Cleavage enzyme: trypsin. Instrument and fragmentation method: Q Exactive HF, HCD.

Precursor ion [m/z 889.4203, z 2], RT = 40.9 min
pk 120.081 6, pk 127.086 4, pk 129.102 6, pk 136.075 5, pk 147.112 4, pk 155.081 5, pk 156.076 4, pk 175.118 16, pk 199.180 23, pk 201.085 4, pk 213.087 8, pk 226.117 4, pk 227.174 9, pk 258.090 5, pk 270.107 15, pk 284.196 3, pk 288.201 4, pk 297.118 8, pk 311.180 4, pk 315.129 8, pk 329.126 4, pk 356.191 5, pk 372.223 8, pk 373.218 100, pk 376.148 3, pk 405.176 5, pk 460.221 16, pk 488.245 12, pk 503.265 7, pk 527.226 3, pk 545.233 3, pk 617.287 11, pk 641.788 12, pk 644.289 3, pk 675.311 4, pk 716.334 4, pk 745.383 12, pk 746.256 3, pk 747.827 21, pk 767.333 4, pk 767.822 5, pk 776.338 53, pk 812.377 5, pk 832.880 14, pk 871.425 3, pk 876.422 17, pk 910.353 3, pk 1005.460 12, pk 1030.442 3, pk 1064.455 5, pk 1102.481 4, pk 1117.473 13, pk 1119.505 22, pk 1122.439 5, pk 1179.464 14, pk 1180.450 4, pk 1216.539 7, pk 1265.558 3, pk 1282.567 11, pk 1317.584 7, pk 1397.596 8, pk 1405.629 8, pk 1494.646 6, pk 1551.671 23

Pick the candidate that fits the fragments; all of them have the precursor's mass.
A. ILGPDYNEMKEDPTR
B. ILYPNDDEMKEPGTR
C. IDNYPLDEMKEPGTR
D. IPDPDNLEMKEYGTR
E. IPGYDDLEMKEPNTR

A, i.e. ILGPDYNEMKEDPTR. Matched b and y ions per candidate: 19 for A, 5 for B, 2 for C, 2 for D and 2 for E.

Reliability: 0.99
Peak identities: internal GP-CO 127.086; imm(Y) 136.075; internal GP 155.081; y1+ 175.118; a2+ 199.180; internal PD 213.087; b2+ 227.174; internal GPD 270.107; b3+ 284.196; y3-NH3+ 356.191; y3+ 373.218; internal PDY 376.148; y4+ 488.245; y5+ 617.287; y10++ 641.788; y6+ 745.383; y12++ 747.827; y13-H2O++ 767.333; y13-NH3++ 767.822; y13++ 776.338; y14++ 832.880; y7+ 876.422; y8+ 1005.460; y9-NH3+ 1102.481; y9+ 1119.505; y10+ 1282.567; y11+ 1397.596; b12+ 1405.629; y12+ 1494.646; y13+ 1551.671
Likely co-fragmented peptide: EANFTVSSMHGDMPQK, 2+, precursor 889.89. Ions: y1+ 147.112; b2+ 201.085; b3+ 315.129; y3+ 372.223; y4+ 503.265; y6+ 675.311; y9+ 1030.442; y10+ 1117.473; y11+ 1216.539; y12+ 1317.584